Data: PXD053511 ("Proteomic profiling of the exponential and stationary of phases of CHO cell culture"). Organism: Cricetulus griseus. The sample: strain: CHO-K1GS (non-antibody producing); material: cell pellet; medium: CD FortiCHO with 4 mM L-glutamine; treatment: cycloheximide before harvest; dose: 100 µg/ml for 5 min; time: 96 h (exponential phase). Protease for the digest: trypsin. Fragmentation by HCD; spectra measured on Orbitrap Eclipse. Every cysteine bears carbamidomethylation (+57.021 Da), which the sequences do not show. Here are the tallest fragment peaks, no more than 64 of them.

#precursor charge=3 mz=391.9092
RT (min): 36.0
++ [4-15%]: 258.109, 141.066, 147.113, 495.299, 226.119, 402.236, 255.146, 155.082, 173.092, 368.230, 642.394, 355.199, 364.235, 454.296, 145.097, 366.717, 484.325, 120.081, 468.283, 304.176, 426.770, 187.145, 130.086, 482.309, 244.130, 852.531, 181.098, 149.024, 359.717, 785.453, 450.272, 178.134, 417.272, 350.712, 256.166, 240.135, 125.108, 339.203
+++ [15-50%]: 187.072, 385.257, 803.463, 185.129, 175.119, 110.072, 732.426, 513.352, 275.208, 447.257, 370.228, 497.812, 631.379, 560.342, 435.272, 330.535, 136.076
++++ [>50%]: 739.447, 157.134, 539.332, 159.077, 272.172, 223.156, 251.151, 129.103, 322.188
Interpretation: ALHIPEKLPR 0.99
Calculated mass: 1172.7030 Da | Precursor error: +2.4 ppm | Matched intensity: 52% | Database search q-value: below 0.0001 | Observed mass: 1172.706 Da
Matched peaks:
- 110.072: imm. H
- 157.134: a(2)
- 175.119: y(1)
- 185.129: b(2)
- 223.156: internal LH-CO
- 251.151: internal LH
- 255.146: y(2)-NH3
- 272.172: y(2)
- 304.176: b(3)-H2O
- 322.188: b(3)
- 330.535: y(8) 3+
- 355.199: internal PEK
- 364.235: internal LHI
- 368.230: y(3)-NH3
- 370.228: y(6) 2+
- 385.257: y(3)
- 426.770: y(7) 2+
- 435.272: b(4)
- 468.283: internal IPEK
- 495.299: y(8) 2+
- 513.352: y(4)
- 642.394: y(5)
- 739.447: y(6)
- 852.531: y(7)
Probably mixed in: DAALATALGDKK [z=3] - y(1) 147.113, b(2) 187.072, b(3) 258.109, y(2) 275.208, y(4) 447.257, y(5) 560.342, y(6) 631.379, y(7) 732.426, y(8) 803.463